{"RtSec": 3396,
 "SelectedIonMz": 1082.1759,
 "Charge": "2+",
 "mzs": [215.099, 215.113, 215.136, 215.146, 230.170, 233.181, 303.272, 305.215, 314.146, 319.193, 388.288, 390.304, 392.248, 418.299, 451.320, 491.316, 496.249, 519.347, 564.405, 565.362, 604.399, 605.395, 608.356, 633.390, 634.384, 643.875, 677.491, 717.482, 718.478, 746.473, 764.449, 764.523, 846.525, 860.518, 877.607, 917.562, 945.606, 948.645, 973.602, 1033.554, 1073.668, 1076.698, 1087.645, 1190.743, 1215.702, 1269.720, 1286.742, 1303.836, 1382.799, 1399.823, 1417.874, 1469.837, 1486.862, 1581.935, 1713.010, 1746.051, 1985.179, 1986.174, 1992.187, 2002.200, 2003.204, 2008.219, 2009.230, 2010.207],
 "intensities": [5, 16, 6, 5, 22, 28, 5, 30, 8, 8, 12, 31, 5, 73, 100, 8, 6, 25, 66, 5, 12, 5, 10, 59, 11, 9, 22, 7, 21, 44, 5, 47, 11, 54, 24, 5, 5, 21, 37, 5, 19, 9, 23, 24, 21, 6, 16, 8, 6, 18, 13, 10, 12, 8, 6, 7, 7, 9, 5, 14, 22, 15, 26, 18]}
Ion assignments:
- 451.320: y1 +K[TMTpro]
- 564.405: y2 +L
- 677.491: y3 +I
- 764.523: y4 +S
- 877.607: y5 +L
- 948.645: y6 +A
- 1076.698: y7 +Q
- 1190.743: y8 +N
- 1303.836: y9 +I
- 1417.874: y10 +N
- 1746.051: y13 +TNI
- 418.299: b1 +[TMTpro]-I
- 519.347: b2 +T
- 633.390: b3 +N
- 746.473: b4 +I
- 860.518: b5 +N
- 973.602: b6 +I
- 1087.645: b7 +N
- 1215.702: b8 +Q
- 1286.742: b9 +A
- 1399.823: b10 +L
- 1486.862: b11 +S
- 1713.010: b13 +IL
- 1269.720: b9-NH3
- 1382.799: b10-NH3
- 1469.837: b11-NH3
- 1581.935: b12-H2O
- 390.304: a1
- 605.395: a3
- 718.478: a4
- 945.606: a6
- 1073.668: p-NH3^2
- 314.146: NQA internal
- 305.215: intact tag
Sequences that fit:
- [TMTpro]-ITNININQALSILK[TMTpro] (prob. 99%)
Mods: a TMTpro tag on the N-terminus and a TMTpro tag on K14
Chemical formula: C85[13C]14H173N21[15N]4O27
Error: +4.1 ppm
Matched intensity: 73%
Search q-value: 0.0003
Source protein: Kinetochore-associated protein 1 (KNTC1, P50748)
Residues: 1544-1557
Stretches of unproven order: none

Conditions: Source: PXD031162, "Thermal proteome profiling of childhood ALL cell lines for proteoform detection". Derived from Homo sapiens. Digestion was done with trypsin. Spectra from Q Exactive HF, fragmentation method HCD.